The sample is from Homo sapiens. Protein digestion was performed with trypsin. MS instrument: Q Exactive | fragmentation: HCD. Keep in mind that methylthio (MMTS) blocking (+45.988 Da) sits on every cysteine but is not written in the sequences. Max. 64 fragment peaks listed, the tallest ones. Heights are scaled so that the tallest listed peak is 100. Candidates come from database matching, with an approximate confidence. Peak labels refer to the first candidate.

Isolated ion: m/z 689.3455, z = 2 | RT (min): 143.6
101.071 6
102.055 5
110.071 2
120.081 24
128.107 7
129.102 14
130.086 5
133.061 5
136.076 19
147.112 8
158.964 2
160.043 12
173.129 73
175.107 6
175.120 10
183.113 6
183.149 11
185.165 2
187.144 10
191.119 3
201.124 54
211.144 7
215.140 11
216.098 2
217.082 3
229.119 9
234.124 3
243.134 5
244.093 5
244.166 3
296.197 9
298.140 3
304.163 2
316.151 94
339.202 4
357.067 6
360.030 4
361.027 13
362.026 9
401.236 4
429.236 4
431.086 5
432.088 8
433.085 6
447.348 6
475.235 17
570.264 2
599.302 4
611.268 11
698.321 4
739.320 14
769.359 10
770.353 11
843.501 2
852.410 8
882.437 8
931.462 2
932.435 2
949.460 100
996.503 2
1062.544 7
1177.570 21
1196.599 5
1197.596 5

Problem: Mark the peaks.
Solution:
175.120,y1 +R
611.268,y5
739.320,y6 +Q
852.410,y7 +I
949.460,y8 +P
475.235,y8^2+
1062.544,y9 +L
1177.570,y10 +D
201.124,b2 +SI
316.151,b3 +D
429.236,b4 +L
932.435,y8-NH3
183.113,b2-H2O
298.140,b3-H2O
173.129,a2
183.149,int(LP-CO)
211.144,int(LP)
216.098,int(QS)
229.119,int(ID)
339.202,int(PIQ)
101.071,imm. Q

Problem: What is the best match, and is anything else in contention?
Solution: SIDLPIQSSLCR (confidence 99%)

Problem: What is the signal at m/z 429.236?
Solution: m/z 429.236, ion b4, the first 4 residues (SIDL), charge 1+.

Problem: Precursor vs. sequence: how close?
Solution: The deviation from the calculated m/z of 689.3469 is -2.0 ppm.

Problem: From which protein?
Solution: Heat shock 70 kDa protein 4L (HSPA4L, O95757), residues 579 to 590.